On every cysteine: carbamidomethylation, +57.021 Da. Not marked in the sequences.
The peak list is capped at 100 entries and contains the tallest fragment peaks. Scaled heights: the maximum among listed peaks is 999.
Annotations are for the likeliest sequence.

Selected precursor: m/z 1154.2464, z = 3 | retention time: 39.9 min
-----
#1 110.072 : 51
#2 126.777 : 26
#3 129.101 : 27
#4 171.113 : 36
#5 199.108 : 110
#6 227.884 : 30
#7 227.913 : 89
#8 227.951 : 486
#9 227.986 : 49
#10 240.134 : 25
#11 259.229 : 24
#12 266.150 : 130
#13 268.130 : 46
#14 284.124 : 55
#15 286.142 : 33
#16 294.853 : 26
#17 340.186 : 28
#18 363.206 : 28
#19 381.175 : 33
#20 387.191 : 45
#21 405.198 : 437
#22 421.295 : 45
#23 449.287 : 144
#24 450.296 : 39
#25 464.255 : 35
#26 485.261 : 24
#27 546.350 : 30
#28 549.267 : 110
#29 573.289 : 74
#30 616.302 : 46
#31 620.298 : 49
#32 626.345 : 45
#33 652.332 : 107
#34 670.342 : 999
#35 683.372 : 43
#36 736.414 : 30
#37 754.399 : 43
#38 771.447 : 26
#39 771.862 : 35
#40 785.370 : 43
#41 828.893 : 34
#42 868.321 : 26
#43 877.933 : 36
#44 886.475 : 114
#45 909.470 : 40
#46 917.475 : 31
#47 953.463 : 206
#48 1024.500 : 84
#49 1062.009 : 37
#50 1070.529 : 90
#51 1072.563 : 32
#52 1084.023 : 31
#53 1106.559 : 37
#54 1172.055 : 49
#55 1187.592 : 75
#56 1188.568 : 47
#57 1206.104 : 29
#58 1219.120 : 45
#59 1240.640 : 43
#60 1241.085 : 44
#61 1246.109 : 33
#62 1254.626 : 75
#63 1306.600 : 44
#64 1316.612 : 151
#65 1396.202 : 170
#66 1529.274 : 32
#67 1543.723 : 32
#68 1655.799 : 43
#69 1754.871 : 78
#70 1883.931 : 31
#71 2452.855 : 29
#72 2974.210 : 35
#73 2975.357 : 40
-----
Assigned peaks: 670.342 is y7, 405.198 is y4, 953.463 is y10, 1396.202 is b26²⁺, 1316.612 is b12, 449.287 is b4, 266.150 is PPA internal, 886.475 is b8, 199.108 is PT internal, 549.267 is PADPPA internal, 652.332 is y7-H2O, 1070.529 is b19²⁺, 1024.500 is y11, 1754.871 is b16, 1187.592 is b11, 1254.626 is b23²⁺, 573.289 is y6, 284.124 is PAD internal, 110.072 is Imm-H, 268.130 is PTS-H2O internal, 387.191 is y4-H2O, 1219.120 is b22²⁺, 421.295 is a4, 785.370 is y8, 1655.799 is b15, 1062.009 is b19-NH3²⁺, 171.113 is VA internal, 877.933 is b16²⁺, 464.255 is PPAPT internal, 771.862 is b14²⁺, 1246.109 is b23-NH3²⁺, 381.175 is PADP internal, 286.142 is PTS internal, 1072.563 is b10, 546.350 is b5, 363.206 is PPAP internal, 340.186 is PEL internal, 771.447 is b7, 240.134 is APA internal
Possible identities:
1. VLVHPPQDGEDEPELVQKEPTVAPADPPAPTST (confidence 0.99)
Mods: none
Monoisotopic mass: 3459.7046 Da
Error: +3.7 ppm
Intensity explained: 70%
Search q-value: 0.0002
Source protein: ATP-dependent Clp protease proteolytic subunit (Clpp, G5C4F9)
Organism: Heterocephalus glaber
Precursor neutral mass: 3459.717 Da

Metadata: Species listed for the study: Mus musculus and Heterocephalus glaber. Experimental condition: extract: in-gel tryptic digest. The digesting enzyme was trypsin. Mass spectrometer: Orbitrap Exploris 480. Fragmentation method: HCD.